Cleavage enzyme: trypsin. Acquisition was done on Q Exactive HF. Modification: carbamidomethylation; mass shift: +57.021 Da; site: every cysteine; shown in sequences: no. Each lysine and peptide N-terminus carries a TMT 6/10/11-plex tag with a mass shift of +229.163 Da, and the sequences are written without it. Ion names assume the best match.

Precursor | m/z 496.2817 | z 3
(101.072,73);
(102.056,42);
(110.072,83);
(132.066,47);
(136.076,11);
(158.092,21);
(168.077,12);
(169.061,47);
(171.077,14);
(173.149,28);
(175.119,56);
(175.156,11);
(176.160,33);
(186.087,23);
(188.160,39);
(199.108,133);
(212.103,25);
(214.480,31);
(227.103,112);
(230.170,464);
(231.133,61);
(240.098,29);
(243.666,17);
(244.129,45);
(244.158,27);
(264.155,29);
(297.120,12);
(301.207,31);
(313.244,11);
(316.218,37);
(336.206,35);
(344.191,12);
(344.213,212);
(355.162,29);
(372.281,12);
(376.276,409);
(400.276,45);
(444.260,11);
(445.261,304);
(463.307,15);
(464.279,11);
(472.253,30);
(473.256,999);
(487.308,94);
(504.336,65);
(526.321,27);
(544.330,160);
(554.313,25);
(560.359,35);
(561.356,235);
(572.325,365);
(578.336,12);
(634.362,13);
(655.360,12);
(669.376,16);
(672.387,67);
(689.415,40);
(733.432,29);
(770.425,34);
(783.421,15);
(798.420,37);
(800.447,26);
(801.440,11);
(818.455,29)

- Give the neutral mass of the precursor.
  In daltons, 1485.823, from (m/z − 1.00728) × 3.

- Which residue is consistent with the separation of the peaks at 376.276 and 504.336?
  Observed 128.060, residue mass 128.059, matched to glutamine (Q).

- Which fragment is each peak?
  imm. Q = 101.072, imm. E = 102.056, internal QG-CO = 158.092, internal QG = 186.087, internal PE-CO = 199.108, internal PE = 227.103, tag ion = 230.170, y2-NH3^2 = 244.158, a1 = 316.218, b1 = 344.213, internal PEQ = 355.162, y1 = 376.276, a2 = 445.261, b2 = 473.256, y2-NH3 = 487.308, y2 = 504.336, a3 = 544.330, b3-H2O = 554.313, y3 = 561.356, b3 = 572.325, b4 = 669.376, y4-NH3 = 672.387, y4 = 689.415, a5 = 770.425, b5 = 798.420, y5-H2O = 800.447, y5 = 818.455

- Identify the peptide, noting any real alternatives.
    NEVPEQGQK	very high, 99%

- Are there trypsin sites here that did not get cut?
  Zero missed sites.

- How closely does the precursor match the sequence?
  The computed m/z is 496.2804; the error is therefore +2.7 ppm.

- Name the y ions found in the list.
  y1, y2, y3, y4 and y5.

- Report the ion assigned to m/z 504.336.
  The peak at m/z 504.336 comes from y2, that is, the last 2 residues (QK), charge 1+.